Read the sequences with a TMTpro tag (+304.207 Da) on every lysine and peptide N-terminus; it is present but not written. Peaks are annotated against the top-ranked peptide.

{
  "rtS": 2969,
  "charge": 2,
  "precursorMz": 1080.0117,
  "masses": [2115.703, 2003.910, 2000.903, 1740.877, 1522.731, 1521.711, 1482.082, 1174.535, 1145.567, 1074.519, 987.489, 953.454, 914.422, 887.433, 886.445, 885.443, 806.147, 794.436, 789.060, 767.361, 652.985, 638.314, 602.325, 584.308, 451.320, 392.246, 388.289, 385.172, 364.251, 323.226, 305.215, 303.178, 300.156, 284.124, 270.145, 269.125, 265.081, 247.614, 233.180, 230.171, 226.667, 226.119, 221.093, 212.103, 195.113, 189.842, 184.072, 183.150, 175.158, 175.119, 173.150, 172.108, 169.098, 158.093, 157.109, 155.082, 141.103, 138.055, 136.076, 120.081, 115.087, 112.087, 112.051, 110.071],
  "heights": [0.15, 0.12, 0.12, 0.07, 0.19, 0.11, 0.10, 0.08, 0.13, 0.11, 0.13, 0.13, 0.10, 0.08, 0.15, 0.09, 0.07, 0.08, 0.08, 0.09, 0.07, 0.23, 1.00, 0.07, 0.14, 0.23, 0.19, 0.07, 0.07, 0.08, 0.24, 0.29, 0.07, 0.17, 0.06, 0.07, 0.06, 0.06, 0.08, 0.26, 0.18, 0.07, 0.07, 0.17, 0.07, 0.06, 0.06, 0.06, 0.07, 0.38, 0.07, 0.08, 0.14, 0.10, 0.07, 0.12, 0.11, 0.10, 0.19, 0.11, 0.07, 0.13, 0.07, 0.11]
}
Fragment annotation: y_1 175.119 | y_3 303.178 | y_6 602.325 | y_9 885.443 | y_15 1521.711 | b_1 392.246 | b_3 638.314 | b_4 767.361 | b_5 914.422 | y_1-18 157.109 | y_1-17 158.093 | a_1 364.251 | TPA internal 270.145 | PAD internal 284.124 | ADL internal 300.156 | TPAD internal 385.172 | immonium R-17 112.087 | immonium F 120.081 | tag ion 305.215
Peptide call: SMDEFTASTPADLGEAGR [0.90]
Mods: only the fixed ones | Formula: C84[13C]7H144N22[15N]2O34S | Calculated mass: 2158.0173 Da | Error: -3.9 ppm | Share of listed intensity explained: 43% | Protein: Wings apart-like protein homolog (WAPL, Q7Z5K2) | Residues: 380-397 | Protein's organism: Homo sapiens | Measured neutral mass: 2158.009 Da | Order taken from the database: M2-D3, T6-T9, P10-D12, L13-E15, A16-G17

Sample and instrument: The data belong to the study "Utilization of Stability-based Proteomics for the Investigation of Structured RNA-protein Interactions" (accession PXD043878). The sample material stems from Homo sapiens. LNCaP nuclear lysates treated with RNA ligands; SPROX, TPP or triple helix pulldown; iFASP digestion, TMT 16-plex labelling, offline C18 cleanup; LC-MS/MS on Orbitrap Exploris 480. Conditions of this sample: strain: LNCaP; material: nuclear lysate. The proteins had been digested by trypsin. Mass spectrometer: Orbitrap Exploris 480. Fragmentation method: HCD.